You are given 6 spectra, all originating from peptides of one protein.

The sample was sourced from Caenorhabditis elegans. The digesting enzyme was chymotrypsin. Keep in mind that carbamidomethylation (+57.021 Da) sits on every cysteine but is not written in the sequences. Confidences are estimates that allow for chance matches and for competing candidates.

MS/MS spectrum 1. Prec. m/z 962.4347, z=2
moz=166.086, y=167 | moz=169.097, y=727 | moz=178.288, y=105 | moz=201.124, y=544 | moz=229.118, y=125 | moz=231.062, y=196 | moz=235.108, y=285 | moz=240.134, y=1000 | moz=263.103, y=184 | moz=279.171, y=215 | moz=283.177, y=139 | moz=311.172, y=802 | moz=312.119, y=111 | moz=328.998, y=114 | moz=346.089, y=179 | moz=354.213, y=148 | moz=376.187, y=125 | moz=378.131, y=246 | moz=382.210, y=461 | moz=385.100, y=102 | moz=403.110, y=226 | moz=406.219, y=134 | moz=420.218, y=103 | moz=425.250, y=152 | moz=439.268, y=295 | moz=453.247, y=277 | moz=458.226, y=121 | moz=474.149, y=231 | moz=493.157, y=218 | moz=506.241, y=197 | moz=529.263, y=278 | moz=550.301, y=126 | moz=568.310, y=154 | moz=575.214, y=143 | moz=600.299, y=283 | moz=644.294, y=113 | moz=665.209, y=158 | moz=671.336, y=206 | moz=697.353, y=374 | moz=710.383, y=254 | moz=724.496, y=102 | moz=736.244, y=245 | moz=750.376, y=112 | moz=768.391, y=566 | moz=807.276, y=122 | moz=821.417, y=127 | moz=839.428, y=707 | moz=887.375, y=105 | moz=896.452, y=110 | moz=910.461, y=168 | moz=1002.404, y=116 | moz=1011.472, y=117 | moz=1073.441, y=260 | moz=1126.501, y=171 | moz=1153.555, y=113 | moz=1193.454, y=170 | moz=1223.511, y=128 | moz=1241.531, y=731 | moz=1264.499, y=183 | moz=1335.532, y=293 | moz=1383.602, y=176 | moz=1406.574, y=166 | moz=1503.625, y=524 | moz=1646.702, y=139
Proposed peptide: AAPAAAKEEAAGDDDFDLF
Certainty: 95%
Peaks accounted for: 240.13 [b3], 311.17 [b4], 839.43 [b9], 382.21 [b5], 439.27 [internal PAAAK], 453.25 [b6], 710.38 [b8], 378.13 [internal DDF], 403.11 [internal GDDD], 493.16 [internal DDDF], 279.17 [y2], 346.09 [internal DDD], 1383.60 [b15], 910.46 [b10], 166.09 [y1], 568.31 [internal PAAAKE], 425.25 [a6], 354.21 [a5], 283.18 [a4], 821.42 [b9-H2O], 376.19 [y3-H2O], 458.23 [internal AKEE], 1153.56 [b13], 420.22 [b9++]

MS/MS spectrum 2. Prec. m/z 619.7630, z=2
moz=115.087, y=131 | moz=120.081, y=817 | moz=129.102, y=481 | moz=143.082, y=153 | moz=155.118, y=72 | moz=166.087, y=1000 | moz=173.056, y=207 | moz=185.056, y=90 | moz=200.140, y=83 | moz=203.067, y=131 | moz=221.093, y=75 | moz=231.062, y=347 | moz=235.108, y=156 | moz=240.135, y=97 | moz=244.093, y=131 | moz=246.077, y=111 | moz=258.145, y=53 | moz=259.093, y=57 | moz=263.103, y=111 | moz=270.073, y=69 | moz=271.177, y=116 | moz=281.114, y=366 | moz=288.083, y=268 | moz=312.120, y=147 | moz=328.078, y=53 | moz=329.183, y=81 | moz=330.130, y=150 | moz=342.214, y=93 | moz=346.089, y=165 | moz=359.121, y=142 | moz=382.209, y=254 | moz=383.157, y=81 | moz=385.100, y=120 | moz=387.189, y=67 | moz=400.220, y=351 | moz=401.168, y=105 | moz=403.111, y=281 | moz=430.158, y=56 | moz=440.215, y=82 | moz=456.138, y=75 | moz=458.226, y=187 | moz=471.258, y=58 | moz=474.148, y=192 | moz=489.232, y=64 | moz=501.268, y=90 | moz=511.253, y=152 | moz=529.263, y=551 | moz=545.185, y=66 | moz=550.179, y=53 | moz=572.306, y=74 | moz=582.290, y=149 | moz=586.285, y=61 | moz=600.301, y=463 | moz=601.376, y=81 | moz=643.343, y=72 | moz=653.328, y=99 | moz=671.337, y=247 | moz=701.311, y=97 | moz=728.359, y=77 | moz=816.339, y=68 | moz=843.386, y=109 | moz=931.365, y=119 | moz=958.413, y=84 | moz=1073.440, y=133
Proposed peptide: AAKEEAAGDDDF
Certainty: 99%
Peaks accounted for: 166.09 [y1], 120.08 [imm(F)], 529.26 [b5], 600.30 [b6], 281.11 [y2], 400.22 [b4], 231.06 [internal DD], 403.11 [internal GDDD], 288.08 [internal GDD], 382.21 [b4-H2O], 671.34 [b7], 173.06 [internal GD], 458.23 [internal AKEE], 346.09 [internal DDD], 143.08 [b2], 511.25 [b5-H2O], 330.13 [internal EEA], 582.29 [b6-H2O], 312.12 [internal EEA-H2O], 359.12 [internal AGDD], 1073.44 [b11], 115.09 [a2], 244.09 [internal AGD], 203.07 [internal DD-CO], 271.18 [b3], 263.10 [y2-H2O], 843.39 [b9], 401.17 [internal EEAA], 653.33 [b7-H2O], 240.14 [internal KE-H2O], 501.27 [a5], 958.41 [b10], 200.14 [internal AK], 329.18 [internal AKE], 728.36 [b8], 572.31 [a6], 643.34 [a7], 387.19 [internal KEE], 259.09 [internal EE], 550.18 [y5-H2O], 258.15 [internal KE]

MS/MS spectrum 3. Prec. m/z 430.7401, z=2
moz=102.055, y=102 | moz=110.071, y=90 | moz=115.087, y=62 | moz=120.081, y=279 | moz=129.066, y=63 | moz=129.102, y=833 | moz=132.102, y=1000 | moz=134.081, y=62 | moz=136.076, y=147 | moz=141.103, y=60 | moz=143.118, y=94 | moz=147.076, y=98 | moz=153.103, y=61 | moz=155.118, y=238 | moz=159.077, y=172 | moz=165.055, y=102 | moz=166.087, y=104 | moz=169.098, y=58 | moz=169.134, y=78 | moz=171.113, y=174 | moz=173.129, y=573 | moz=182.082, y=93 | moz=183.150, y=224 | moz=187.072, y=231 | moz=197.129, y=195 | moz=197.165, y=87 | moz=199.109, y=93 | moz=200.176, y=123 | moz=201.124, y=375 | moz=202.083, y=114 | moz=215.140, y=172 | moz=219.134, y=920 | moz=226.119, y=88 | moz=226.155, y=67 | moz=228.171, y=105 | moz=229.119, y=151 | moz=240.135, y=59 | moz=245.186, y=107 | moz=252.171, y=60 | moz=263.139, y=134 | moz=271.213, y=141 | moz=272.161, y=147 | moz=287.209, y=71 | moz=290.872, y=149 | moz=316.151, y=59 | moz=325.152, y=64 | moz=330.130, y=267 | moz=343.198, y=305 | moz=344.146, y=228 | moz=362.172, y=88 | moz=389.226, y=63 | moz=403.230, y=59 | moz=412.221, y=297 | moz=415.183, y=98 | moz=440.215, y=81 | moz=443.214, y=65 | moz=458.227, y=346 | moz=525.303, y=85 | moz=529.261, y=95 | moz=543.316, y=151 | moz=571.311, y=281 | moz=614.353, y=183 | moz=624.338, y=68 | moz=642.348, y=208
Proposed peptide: KVDDLASL
Certainty: 99%
Peaks accounted for: 132.10 [y1], 219.13 [y2], 201.12 [y2-H2O], 458.23 [b4], 343.20 [b3], 571.31 [b5], 330.13 [internal VDD], 344.15 [internal DDL], 642.35 [b6], 614.35 [a6], 543.32 [a5], 272.16 [y3-H2O], 200.18 [a2], 228.17 [b2], 415.18 [internal DDLA], 440.22 [b4-H2O], 624.34 [b6-H2O], 443.21 [internal VDDL]

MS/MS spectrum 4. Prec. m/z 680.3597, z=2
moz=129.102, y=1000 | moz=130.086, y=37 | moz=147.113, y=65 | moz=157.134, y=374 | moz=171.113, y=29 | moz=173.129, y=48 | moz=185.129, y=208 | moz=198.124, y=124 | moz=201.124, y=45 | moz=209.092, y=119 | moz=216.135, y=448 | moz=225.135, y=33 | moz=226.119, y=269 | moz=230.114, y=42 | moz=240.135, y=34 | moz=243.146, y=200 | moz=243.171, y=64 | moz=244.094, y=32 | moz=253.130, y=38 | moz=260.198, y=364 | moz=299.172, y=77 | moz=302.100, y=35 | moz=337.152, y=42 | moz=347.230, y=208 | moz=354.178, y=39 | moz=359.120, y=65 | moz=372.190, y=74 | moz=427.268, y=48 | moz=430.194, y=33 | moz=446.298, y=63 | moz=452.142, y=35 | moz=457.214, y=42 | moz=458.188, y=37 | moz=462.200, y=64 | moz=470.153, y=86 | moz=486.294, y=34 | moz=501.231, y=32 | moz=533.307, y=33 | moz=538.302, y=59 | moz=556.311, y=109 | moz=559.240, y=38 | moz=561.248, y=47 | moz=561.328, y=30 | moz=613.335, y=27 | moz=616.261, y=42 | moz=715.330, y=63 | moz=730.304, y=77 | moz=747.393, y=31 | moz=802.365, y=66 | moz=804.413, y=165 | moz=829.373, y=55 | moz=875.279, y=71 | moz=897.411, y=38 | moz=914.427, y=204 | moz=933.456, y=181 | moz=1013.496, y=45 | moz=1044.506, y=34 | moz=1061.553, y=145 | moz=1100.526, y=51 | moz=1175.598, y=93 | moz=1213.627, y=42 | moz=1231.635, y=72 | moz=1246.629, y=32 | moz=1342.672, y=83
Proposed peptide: ALNKEGGEDVSKL
Certainty: 99%
Peaks accounted for: 216.14 [internal SK], 157.13 [a2], 260.20 [y2], 185.13 [b2], 347.23 [y3], 914.43 [b9], 243.15 [internal NK], 933.46 [y9], 804.41 [y8], 1061.55 [y10], 198.12 [internal SK-H2O], 556.31 [b5], 1175.60 [y11], 299.17 [b3], 372.19 [internal NKE], 359.12 [internal GGED], 243.17 [y2-NH3], 446.30 [y4], 538.30 [b5-H2O], 1100.53 [b11], 427.27 [b4], 1013.50 [b10], 354.18 [internal NKE-H2O], 302.10 [internal GED], 244.09 [internal EGG], 747.39 [y7], 561.33 [y5], 613.34 [b6]

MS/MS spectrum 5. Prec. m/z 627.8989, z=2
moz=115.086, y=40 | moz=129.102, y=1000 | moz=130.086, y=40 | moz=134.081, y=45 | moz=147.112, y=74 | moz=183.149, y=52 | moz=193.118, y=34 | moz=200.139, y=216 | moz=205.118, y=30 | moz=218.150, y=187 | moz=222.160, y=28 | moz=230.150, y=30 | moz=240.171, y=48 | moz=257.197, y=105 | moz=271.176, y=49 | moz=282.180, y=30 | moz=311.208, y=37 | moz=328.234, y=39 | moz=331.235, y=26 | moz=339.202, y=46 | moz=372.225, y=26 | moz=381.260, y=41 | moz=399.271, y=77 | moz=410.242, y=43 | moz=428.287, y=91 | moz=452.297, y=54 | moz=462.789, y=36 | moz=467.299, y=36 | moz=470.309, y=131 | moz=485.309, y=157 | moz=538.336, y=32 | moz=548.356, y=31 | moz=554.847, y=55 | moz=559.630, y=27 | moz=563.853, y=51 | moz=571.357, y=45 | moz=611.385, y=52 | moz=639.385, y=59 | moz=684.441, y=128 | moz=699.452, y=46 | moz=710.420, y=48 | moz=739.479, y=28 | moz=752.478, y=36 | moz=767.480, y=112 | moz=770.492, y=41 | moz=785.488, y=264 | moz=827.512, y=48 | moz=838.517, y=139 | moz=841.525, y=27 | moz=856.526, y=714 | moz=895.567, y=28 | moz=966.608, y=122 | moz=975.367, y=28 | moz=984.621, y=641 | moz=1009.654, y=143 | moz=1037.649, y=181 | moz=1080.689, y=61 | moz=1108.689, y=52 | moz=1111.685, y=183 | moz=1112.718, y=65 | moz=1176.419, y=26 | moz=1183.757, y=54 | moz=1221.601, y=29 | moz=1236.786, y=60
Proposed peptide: AAKKATKAGPIAK
Certainty: 99%
Peaks accounted for: 129.10 [y1-H2O], 856.53 [y9], 984.62 [y10], 785.49 [y8], 200.14 [y2-H2O], 218.15 [y2], 1037.65 [b11], 485.31 [y5], 1009.65 [a11], 838.52 [y9-H2O], 470.31 [b5], 684.44 [y7], 966.61 [y10-H2O], 767.48 [y8-H2O], 257.20 [internal KK], 428.29 [y4], 399.27 [b4], 147.11 [y1], 1112.72 [y11], 1080.69 [a12], 554.85 [b12++], 1183.76 [y12], 452.30 [b5-H2O], 1108.69 [b12], 271.18 [b3], 827.51 [b9], 339.20 [internal AGPI], 699.45 [b7], 571.36 [b6], 770.49 [b8], 381.26 [b4-H2O], 115.09 [a2], 130.09 [y1-NH3], 328.23 [internal AKK], 462.79 [b10++], 752.48 [b8-H2O], 282.18 [internal PIA], 230.15 [internal TK], 331.24 [y3], 372.23 [internal ATKA]

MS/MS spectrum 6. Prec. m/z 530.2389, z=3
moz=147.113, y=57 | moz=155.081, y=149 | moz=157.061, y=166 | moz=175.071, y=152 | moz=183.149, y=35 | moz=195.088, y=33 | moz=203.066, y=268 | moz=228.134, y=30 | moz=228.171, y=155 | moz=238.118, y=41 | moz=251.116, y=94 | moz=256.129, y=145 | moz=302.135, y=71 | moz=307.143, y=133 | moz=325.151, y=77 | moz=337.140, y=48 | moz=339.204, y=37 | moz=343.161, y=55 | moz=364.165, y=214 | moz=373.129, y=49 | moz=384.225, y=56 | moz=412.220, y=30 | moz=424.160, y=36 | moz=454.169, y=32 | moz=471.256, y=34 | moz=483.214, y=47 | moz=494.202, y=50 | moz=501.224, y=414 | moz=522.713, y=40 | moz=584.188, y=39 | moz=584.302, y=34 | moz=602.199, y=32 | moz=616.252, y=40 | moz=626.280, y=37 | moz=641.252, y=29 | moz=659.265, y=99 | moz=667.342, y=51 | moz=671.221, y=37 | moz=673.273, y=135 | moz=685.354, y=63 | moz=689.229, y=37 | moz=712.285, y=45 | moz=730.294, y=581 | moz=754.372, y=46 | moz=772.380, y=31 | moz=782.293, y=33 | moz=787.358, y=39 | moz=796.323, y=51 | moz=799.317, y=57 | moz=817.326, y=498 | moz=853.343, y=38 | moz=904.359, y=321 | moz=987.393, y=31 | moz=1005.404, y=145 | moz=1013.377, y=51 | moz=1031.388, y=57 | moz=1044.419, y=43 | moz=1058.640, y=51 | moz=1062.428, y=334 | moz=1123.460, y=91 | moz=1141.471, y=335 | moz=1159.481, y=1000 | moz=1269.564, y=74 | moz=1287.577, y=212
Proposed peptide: SDVKPGTSSGGDHGCK
Certainty: 99%
Peaks accounted for: 1159.48 [y12], 730.29 [y7], 817.33 [y8], 501.22 [y4], 1141.47 [y12-H2O], 1062.43 [y11], 904.36 [y9], 203.07 [b2], 364.17 [y3], 1287.58 [y13], 228.17 [internal VK], 175.07 [a2], 155.08 [internal PG], 256.13 [internal PGT], 1005.40 [y10], 673.27 [y6], 307.14 [y2], 251.12 [y4++], 1269.56 [y13-H2O], 302.14 [b3], 685.35 [b7], 147.11 [y1], 799.32 [y8-H2O], 384.23 [internal KPGT], 343.16 [internal PGTS], 667.34 [b7-H2O], 494.20 [y10-H2O++], 337.14 [y6++], 483.21 [y4-H2O], 754.37 [b8-H2O], 712.29 [y7-H2O], 1044.42 [y11-H2O], 238.12 [internal PGT-H2O], 522.71 [y11-H2O++], 616.25 [y5], 584.30 [b6], 195.09 [internal HG], 772.38 [b8], 987.39 [y10-H2O], 412.22 [b4-H2O]

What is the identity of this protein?
Probable elongation factor 1-beta/1-delta 2 (eef-1B.2, Q9U2H9).

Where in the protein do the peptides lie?
SDVKPGTSSGGDHGCK (35-50), ALNKEGGEDVSKL (70-82), KVDDLASL (92-99), AAPAAAKEEAAGDDDFDLF (123-141), AAKEEAAGDDDF (127-138), AAKKATKAGPIAK (164-176).

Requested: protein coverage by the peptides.
69 of the 263 residues, or 26%.